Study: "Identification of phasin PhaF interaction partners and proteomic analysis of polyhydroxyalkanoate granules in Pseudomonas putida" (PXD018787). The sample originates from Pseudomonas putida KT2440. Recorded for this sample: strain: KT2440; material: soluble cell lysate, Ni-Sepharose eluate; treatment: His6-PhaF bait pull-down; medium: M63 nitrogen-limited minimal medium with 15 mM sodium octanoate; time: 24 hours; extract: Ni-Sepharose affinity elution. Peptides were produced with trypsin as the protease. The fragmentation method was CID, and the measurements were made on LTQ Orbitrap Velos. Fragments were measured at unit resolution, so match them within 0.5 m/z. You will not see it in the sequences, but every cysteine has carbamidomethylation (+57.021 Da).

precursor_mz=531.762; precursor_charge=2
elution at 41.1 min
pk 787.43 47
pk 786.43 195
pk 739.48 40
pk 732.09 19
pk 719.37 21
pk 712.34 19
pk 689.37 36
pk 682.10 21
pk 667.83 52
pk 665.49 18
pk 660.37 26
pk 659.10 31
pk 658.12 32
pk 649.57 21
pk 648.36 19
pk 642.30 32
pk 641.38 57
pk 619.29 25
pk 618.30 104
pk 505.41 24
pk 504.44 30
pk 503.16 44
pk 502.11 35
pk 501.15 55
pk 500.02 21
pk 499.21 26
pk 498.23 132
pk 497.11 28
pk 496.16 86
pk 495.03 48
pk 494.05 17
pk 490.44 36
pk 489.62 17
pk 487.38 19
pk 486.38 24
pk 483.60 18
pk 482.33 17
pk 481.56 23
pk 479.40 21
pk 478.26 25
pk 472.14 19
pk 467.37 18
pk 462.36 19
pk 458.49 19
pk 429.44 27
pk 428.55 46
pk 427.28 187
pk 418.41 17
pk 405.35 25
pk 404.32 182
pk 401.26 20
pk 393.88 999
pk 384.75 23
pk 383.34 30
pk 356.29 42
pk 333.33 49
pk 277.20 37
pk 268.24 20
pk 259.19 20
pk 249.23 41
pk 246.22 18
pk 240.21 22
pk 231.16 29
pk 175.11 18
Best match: EFPAVDASAR [confident]
Formula: C46H71N13O16 | Calculated mass: 1061.5142 Da | Intensity explained: 60% | From protein: tRNA (cytidine/uridine-2'-O-)-methyltransferase TrmJ (trmJ, Q88PL1) | Taxon: Pseudomonas putida | Measured neutral mass: 1061.509 Da | Residues whose order the peaks leave open: E1-F2, V5-D6, S8-R10
Annotated peaks:
pk 787.43 47 = y8 isotope
pk 786.43 195 = y8
pk 739.48 40 = ?
pk 732.09 19 = ?
pk 719.37 21 = ?
pk 712.34 19 = ?
pk 689.37 36 = y7
pk 682.10 21 = ?
pk 667.83 52 = ?
pk 665.49 18 = ?
pk 660.37 26 = ?
pk 659.10 31 = ?
pk 658.12 32 = ?
pk 649.57 21 = ?
pk 648.36 19 = ?
pk 642.30 32 = b6-H2O isotope
pk 641.38 57 = b6-H2O
pk 619.29 25 = y6 isotope
pk 618.30 104 = y6
pk 505.41 24 = ?
pk 504.44 30 = ?
pk 503.16 44 = ?
pk 502.11 35 = ?
pk 501.15 55 = ?
pk 500.02 21 = ?
pk 499.21 26 = ?
pk 498.23 132 = ?
pk 497.11 28 = ?
pk 496.16 86 = ?
pk 495.03 48 = ?
pk 494.05 17 = ?
pk 490.44 36 = ?
pk 489.62 17 = ?
pk 487.38 19 = ?
pk 486.38 24 = ?
pk 483.60 18 = ?
pk 482.33 17 = ?
pk 481.56 23 = ?
pk 479.40 21 = ?
pk 478.26 25 = ?
pk 472.14 19 = ?
pk 467.37 18 = ?
pk 462.36 19 = ?
pk 458.49 19 = ?
pk 429.44 27 = ?
pk 428.55 46 = ?
pk 427.28 187 = b4-H2O
pk 418.41 17 = ?
pk 405.35 25 = y4 isotope
pk 404.32 182 = y4
pk 401.26 20 = ?
pk 393.88 999 = y8++
pk 384.75 23 = ?
pk 383.34 30 = ?
pk 356.29 42 = b3-H2O
pk 333.33 49 = y3
pk 277.20 37 = b2
pk 268.24 20 = ?
pk 259.19 20 = b2-H2O
pk 249.23 41 = a2
pk 246.22 18 = ?
pk 240.21 22 = ?
pk 231.16 29 = ?
pk 175.11 18 = ?